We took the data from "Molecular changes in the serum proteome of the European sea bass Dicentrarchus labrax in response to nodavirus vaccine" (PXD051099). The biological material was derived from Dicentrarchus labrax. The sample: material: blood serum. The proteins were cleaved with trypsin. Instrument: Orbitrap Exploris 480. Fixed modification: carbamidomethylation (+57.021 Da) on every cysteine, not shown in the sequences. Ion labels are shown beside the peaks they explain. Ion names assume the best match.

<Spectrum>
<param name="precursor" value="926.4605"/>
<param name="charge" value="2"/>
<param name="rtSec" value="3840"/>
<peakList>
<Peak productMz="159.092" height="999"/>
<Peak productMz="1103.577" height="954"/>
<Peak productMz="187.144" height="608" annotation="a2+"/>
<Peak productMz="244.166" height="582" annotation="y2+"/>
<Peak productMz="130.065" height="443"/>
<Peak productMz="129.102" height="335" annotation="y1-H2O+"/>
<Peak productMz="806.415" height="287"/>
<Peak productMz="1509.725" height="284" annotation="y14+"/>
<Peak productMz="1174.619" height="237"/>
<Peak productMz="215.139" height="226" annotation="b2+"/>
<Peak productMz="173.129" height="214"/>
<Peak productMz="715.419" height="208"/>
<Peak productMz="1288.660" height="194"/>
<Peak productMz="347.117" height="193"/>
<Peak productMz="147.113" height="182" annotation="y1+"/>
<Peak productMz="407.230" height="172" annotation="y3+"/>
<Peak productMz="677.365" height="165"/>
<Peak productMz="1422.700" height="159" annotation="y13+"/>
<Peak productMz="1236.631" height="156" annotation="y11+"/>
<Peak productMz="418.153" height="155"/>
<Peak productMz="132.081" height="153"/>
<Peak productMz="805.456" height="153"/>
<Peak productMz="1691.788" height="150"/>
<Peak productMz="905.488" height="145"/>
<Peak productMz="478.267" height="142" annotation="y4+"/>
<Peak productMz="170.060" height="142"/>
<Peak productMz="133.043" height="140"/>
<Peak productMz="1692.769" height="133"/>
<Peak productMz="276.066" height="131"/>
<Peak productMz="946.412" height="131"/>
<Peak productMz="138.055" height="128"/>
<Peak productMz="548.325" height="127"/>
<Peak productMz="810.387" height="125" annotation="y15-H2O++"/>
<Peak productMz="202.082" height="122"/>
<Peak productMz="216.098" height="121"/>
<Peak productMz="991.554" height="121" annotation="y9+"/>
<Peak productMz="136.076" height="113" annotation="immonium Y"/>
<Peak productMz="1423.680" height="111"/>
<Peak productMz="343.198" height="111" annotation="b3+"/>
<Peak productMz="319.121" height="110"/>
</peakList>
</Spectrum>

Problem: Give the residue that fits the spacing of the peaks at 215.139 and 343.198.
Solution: The residue matching the gap of 128.059 is glutamine (Q), residue mass 128.059.

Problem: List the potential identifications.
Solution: TLQSGEMNSVVEVAYPK, probability 0.99

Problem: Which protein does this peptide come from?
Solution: Cartilage acidic protein 1b (crtac1b, A0A1L2M119), residues 504 to 520; it is shared, with other genes numbering 1.

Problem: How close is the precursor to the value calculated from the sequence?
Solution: Since the calculated m/z is 926.4615, the error works out to -1.1 ppm.